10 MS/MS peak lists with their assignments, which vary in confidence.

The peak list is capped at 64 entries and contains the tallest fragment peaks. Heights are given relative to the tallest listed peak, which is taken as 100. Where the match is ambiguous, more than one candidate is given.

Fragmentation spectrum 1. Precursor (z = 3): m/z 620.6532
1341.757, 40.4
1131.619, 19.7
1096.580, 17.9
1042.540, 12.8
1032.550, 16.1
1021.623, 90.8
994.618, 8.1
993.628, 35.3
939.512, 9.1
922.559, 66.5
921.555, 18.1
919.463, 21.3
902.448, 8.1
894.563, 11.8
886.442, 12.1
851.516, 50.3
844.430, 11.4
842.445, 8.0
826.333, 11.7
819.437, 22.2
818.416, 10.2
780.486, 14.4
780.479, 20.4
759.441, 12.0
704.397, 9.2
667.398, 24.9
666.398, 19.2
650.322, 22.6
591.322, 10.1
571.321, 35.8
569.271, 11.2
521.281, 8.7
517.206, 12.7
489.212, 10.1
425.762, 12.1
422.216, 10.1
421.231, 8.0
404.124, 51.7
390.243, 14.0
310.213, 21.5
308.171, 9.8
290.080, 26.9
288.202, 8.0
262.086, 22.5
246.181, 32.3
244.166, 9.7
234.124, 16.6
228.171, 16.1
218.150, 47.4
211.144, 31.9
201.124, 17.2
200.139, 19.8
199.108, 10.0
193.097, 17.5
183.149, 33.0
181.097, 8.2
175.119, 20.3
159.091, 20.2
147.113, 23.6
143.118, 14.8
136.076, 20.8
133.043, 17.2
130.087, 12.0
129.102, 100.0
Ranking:
1. (cam)-LHNVEPAPTSWPEGLR 0.20
2. LH(cam)NVEPAPTSWPEGLR 0.15
Explained peaks (top candidate):
- 143.118: a1
- 159.091: Imm-W
- 175.119: y1
- 288.202: y2
- 308.171: b2
- 422.216: b3
- 521.281: b4
- 571.321: y5
- 650.322: b5
- 818.416: b7
- 844.430: y7
- 1042.540: y9

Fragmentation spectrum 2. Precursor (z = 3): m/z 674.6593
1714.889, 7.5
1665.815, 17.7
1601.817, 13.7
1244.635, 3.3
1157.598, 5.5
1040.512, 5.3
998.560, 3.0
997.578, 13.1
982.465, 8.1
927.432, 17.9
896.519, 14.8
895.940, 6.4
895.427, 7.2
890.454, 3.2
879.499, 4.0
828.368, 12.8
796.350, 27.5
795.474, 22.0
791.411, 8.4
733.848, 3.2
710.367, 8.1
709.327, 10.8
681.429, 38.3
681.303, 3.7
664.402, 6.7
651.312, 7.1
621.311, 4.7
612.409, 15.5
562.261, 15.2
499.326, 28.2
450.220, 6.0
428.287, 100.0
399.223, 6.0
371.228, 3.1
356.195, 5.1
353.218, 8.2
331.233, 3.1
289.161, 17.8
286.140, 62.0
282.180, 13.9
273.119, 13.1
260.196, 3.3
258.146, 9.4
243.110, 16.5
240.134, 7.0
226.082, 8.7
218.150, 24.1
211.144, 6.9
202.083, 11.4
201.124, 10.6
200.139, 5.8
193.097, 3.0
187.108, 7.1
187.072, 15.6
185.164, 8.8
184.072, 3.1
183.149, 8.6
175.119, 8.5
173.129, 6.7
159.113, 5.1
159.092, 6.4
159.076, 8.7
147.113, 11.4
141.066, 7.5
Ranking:
1. (cam)-FVGHTNDVLSVSFSADNR 0.55
2. FVGH(cam)TNDVLSVSFSADNR 0.15
Explained peaks (top candidate):
- 175.119: y1
- 273.119: y5-NH3^2
- 289.161: y2
- 562.261: y5
- 709.327: y6
- 796.350: y7
- 828.368: b7
- 895.427: y8
- 927.432: b8
- 982.465: y9
- 1040.512: b9

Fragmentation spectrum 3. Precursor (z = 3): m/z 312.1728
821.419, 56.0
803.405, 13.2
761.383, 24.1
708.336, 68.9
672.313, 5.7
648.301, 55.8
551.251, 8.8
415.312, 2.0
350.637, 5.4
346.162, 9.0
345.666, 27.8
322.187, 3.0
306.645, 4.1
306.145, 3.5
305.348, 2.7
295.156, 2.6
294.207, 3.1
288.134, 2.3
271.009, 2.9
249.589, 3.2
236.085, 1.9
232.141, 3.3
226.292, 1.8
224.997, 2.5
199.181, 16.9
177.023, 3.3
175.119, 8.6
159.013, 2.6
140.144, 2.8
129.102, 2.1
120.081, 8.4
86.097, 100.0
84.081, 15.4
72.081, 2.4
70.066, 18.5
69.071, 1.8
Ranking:
1. LIPEVIGR with a calcium ion in place of two protons (+37.947 Da) (unlocalised) 0.85
Explained peaks:
- 70.066: Imm-P
- 72.081: Imm-V
- 86.097: Imm-L/I
- 175.119: y1
- 199.181: a2
- 232.141: y2
- 306.145: y5^2
- 345.666: y6-H2O^2
- 346.162: y6-NH3^2
- 708.336: y6
- 803.405: y7-H2O
- 821.419: y7

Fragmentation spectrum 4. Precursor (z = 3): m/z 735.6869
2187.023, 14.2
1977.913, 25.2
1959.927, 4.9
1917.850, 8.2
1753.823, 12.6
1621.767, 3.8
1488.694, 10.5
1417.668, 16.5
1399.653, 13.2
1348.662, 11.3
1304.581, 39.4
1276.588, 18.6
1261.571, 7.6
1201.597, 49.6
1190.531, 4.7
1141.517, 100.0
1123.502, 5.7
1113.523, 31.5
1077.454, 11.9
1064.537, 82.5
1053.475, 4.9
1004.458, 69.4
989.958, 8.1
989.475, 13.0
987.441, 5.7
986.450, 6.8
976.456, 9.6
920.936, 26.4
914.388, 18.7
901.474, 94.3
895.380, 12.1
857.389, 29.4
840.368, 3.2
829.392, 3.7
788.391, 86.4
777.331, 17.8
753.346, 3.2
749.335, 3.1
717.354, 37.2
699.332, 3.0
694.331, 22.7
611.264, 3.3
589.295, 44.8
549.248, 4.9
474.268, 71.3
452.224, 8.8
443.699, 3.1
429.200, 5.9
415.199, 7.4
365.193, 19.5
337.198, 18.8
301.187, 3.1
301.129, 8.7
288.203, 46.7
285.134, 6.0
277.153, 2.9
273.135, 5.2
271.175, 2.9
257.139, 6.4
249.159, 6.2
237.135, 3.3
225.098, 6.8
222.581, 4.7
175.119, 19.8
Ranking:
1. AGVHSNQYFHYLAQN(deam)GEIR 0.99
Molecular formula: C98H141N29O30 | Residues the ladder does not order: A1-V3, N6-Q7, G16-E17
Explained peaks:
- 175.119: y1
- 225.098: int HS
- 237.135: int VH
- 249.159: int YL-CO
- 257.139: int FH-CO
- 271.175: y2-NH3
- 273.135: int HY-CO
- 277.153: int YL
- 285.134: int FH
- 288.203: y2
- 301.129: int HY
- 337.198: a4
- 365.193: b4
- 429.200: b8^2
- 452.224: b5
- 474.268: y4
- 549.248: b6-NH3
- 589.295: y5
- 611.264: int YFHY
- 694.331: b7
- 717.354: y6
- 788.391: y7
- 829.392: a8
- 840.368: b8-NH3
- 857.389: b8
- 901.474: y8
- 920.936: y15^2
- 986.450: b9-H2O
- 987.441: b9-NH3
- 989.475: y16^2
- 1004.458: b9
- 1064.537: y9
- 1113.523: a10
- 1123.502: b10-H2O
- 1141.517: b10
- 1201.597: y10
- 1276.588: a11
- 1304.581: b11
- 1348.662: y11
- 1399.653: b12-H2O
- 1417.668: b12
- 1488.694: b13
- 1621.767: y13-H2O
- 1753.823: y14
- 1917.850: b17
- 1959.927: y16-H2O
- 1977.913: y16

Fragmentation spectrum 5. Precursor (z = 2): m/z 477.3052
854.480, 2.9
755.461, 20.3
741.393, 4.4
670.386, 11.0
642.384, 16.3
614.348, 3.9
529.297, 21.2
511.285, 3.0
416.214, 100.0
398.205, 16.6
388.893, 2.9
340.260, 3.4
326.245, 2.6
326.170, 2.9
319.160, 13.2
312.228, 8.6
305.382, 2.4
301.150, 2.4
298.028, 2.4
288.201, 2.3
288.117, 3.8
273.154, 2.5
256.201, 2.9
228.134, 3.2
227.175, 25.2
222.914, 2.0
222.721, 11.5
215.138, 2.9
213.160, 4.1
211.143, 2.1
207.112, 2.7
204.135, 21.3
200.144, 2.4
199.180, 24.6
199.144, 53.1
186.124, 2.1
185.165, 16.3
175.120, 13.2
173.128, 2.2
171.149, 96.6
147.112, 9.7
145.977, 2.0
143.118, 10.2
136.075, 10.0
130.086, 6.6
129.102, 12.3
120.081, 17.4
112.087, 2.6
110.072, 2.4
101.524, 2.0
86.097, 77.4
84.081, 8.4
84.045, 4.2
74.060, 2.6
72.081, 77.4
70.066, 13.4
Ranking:
1. VVILLPN(deam)GK 0.99
Molecular formula: C45H80N10O12 | Residues the ladder does not order: none
Explained peaks:
- 70.066: Imm-P
- 72.081: Imm-V
- 84.081: Imm-K-NH3
- 86.097: Imm-L/I
- 129.102: y1-H2O
- 130.086: y1-NH3
- 147.112: y1
- 171.149: a2
- 185.165: int VI-CO
- 186.124: y2-H2O
- 199.144: b2
- 199.180: int IL-CO
- 204.135: y2
- 211.143: int LP
- 213.160: int VI
- 227.175: int IL
- 301.150: y3-H2O
- 312.228: b3
- 319.160: y3
- 326.170: int LPN(deam)
- 326.245: int VIL
- 340.260: int ILL
- 398.205: y4-H2O
- 416.214: y4
- 529.297: y5
- 642.384: y6
- 755.461: y7

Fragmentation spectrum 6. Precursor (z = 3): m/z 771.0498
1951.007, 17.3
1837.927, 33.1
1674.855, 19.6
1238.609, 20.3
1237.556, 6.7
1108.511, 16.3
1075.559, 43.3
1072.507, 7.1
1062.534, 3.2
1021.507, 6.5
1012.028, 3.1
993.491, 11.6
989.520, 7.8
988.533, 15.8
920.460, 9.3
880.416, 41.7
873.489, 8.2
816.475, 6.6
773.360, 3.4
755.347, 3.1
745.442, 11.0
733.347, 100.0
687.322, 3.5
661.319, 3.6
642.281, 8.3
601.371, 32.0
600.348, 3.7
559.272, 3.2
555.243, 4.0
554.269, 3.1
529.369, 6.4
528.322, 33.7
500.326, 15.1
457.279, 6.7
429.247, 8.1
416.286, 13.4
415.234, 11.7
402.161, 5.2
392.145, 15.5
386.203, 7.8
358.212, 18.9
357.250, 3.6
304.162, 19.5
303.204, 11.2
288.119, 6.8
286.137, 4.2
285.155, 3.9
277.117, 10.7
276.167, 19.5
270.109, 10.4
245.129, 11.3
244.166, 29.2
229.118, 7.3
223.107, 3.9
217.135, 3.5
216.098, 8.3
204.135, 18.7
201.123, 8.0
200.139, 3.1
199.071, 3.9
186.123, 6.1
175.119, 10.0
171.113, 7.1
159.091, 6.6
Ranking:
1. GLNTWDTANVYSN(deam)GASEIIVGK picked at isotope +1 0.90
Molecular formula: C101H156N26O36 | Residues the ladder does not order: G1-L2, W5-D6, T7-V10, S16-E17, G21-K22
Explained peaks:
- 159.091: Imm-W
- 171.113: b2
- 186.123: y2-H2O
- 204.135: y2
- 216.098: int GAS
- 270.109: int DTA-H2O
- 285.155: b3
- 288.119: int DTA
- 303.204: y3
- 386.203: b4
- 402.161: int DTAN
- 416.286: y4
- 529.369: y5
- 554.269: b5-H2O
- 687.322: b6
- 745.442: y7
- 816.475: y8
- 873.489: y9
- 988.533: y10
- 1072.507: b10
- 1075.559: y11
- 1238.609: y12

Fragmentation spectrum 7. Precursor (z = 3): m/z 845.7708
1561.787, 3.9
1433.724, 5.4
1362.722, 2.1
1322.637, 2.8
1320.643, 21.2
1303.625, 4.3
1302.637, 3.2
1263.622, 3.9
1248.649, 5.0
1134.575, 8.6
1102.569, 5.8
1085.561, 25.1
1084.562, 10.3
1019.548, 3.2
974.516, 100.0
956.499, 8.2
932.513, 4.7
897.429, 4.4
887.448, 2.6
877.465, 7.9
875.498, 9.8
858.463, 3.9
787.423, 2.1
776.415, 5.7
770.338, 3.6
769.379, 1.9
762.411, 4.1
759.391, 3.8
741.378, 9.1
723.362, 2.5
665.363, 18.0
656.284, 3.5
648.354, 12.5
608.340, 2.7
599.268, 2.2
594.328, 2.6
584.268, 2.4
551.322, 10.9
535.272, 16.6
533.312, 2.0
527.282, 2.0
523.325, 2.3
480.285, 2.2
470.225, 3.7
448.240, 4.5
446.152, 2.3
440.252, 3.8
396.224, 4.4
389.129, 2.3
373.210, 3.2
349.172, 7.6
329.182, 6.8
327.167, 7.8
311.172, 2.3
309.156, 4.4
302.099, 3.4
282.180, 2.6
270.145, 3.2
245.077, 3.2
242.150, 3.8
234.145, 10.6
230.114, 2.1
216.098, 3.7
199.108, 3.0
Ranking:
1. APTPAINPLGSDEGLQPTQLSVDSK 0.99
Molecular formula: C109H179N29O40 | Residues the ladder does not order: A1-T3, P4-I6, S24-K25
Explained peaks:
- 199.108: int PT
- 230.114: int TQ
- 234.145: y2
- 242.150: a3
- 245.077: int DE
- 270.145: b3
- 282.180: int PAI
- 302.099: int DEG
- 309.156: int QPT-H2O
- 311.172: int QLS-H2O
- 327.167: int QPT
- 329.182: int QLS
- 349.172: y3
- 389.129: int GSDE
- 396.224: int PAIN
- 440.252: int LQPT
- 448.240: y4
- 470.225: int PLGSD
- 480.285: int PTPAI
- 523.325: a6
- 527.282: int PTQLS
- 533.312: b6-H2O
- 535.272: y5
- 551.322: b6
- 594.328: int PTPAIN
- 599.268: int PLGSDE
- 648.354: y6
- 665.363: b7
- 759.391: y7-NH3
- 762.411: b8
- 776.415: y7
- 875.498: b9
- 877.465: y8
- 887.448: y17^2
- 932.513: b10
- 956.499: y9-H2O
- 974.516: y9
- 1019.548: b11
- 1084.562: y10-H2O
- 1102.569: y10
- 1134.575: b12
- 1263.622: b13
- 1302.637: b14-H2O
- 1303.625: b14-NH3
- 1320.643: b14
- 1433.724: b15
- 1561.787: b16

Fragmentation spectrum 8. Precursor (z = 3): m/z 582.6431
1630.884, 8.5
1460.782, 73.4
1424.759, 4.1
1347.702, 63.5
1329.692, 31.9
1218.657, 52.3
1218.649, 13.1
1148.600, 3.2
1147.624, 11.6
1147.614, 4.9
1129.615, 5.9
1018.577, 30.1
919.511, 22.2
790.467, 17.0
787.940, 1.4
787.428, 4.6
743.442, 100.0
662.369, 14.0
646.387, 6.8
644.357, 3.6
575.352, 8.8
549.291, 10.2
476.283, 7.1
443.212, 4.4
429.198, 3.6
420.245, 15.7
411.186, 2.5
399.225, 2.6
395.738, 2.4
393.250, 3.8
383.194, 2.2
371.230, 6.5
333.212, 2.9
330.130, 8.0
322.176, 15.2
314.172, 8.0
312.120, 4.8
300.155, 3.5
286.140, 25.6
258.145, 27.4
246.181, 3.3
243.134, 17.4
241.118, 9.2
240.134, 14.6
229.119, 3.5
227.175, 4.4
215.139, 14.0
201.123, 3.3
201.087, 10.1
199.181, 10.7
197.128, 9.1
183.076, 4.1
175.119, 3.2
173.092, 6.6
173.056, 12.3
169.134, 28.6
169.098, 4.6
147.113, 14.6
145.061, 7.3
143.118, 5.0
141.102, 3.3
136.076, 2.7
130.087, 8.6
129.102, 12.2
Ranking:
1. N(deam)GLLEAEVEKLESSVK 0.95
Molecular formula: C75H128N18O29 | Residues the ladder does not order: none
Explained peaks:
- 129.102: y1-H2O
- 130.087: y1-NH3
- 145.061: a2
- 147.113: y1
- 173.056: b2
- 173.092: int EA-CO
- 183.076: int EA-H2O
- 199.181: int LL-CO
- 201.087: int EA
- 201.123: int EV-CO
- 215.139: int LE-CO
- 227.175: int LL
- 229.119: int EV
- 243.134: int LE
- 246.181: y2
- 258.145: a3
- 286.140: b3
- 300.155: int AEV
- 312.120: int EAE-H2O
- 314.172: int LEA
- 330.130: int EAE
- 333.212: y3
- 371.230: a4
- 395.738: y7^2
- 399.225: b4
- 420.245: y4
- 429.198: int EAEV
- 443.212: int LEAE
- 549.291: y5
- 644.357: y6-H2O
- 662.369: y6
- 790.467: y7
- 919.511: y8
- 1018.577: y9
- 1129.615: y10-H2O
- 1147.624: y10
- 1218.657: y11
- 1329.692: y12-H2O
- 1347.702: y12
- 1460.782: y13
- 1630.884: y15

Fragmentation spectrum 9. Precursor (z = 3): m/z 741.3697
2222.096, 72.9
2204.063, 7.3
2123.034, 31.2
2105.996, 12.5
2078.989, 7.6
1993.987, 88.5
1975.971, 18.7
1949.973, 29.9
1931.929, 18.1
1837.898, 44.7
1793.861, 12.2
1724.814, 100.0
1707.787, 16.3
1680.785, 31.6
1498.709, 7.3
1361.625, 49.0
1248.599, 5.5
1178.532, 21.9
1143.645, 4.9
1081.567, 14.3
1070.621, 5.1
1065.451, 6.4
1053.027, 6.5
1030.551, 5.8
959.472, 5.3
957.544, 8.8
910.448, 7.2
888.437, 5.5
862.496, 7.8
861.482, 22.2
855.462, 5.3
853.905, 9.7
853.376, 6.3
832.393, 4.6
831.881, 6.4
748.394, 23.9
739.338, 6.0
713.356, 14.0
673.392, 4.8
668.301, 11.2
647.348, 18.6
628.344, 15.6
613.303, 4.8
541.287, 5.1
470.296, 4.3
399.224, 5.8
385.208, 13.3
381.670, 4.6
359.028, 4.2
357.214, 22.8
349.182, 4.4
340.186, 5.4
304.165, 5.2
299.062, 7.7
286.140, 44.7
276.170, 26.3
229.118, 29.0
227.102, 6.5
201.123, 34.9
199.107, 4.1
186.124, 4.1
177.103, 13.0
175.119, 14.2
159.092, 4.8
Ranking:
1. VEGVLPELVGGSADLTGSNLTR with a calcium ion in place of two protons (+37.947 Da) (unlocalised) 0.90
Explained peaks:
- 175.119: y1
- 186.124: y3-H2O^2
- 201.123: a2
- 229.118: b2
- 276.170: y2
- 286.140: b3
- 357.214: a4
- 385.208: b4
- 399.224: int EGVL
- 647.348: y6
- 748.394: y7
- 853.905: y17-H2O^2
- 861.482: y8
- 910.448: y18-H2O^2
- 959.472: y9-NH3
- 1361.625: b14
- 1707.787: y17-NH3
- 1724.814: y17
- 1837.898: y18
- 1975.971: y20-H2O
- 1993.987: y20
- 2105.996: y21-NH3
- 2123.034: y21
- 2222.096: p

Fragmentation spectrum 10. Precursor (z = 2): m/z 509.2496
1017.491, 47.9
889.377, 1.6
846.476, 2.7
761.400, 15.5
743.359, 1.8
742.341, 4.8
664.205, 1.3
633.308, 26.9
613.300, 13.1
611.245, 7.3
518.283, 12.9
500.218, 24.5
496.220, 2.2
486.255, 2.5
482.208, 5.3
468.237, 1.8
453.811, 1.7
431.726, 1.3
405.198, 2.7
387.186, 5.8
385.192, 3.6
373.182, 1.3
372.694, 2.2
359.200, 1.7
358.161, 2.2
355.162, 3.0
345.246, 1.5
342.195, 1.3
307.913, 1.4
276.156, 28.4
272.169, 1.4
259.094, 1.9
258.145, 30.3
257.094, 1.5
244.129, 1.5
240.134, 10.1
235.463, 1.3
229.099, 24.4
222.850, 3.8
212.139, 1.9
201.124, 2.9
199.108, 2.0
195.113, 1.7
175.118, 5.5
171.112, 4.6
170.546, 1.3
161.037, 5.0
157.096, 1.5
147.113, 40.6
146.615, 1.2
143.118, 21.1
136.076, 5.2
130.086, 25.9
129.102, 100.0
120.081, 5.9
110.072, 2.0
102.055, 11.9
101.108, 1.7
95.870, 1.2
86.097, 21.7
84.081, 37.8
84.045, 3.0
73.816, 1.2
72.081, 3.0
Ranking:
1. C(pyrocam)IKDLEEK 0.75
Explained peaks:
- 84.045: Imm-E-H2O
- 84.081: Imm-K-NH3
- 86.097: Imm-L/I
- 101.108: Imm-K
- 102.055: Imm-E
- 129.102: y1-H2O
- 130.086: y1-NH3
- 147.113: y1
- 229.099: a2
- 244.129: int KD
- 257.094: b2
- 258.145: y2-H2O
- 259.094: int EE
- 276.156: y2
- 358.161: int DLE
- 372.694: y6-NH3^2
- 385.192: b3
- 387.186: y3-H2O
- 405.198: y3
- 482.208: b4-H2O
- 486.255: int KDLE
- 500.218: b4
- 518.283: y4
- 613.300: b5
- 633.308: y5
- 742.341: b6
- 761.400: y6
- 1017.491: p

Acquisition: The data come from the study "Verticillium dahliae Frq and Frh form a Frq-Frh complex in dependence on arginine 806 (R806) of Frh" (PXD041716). The specimen is from Verticillium dahliae JR2. The digest was prepared with trypsin. Spectra from Q Exactive HF. Fragments with a clear isotope pattern were recalculated as singly charged ions.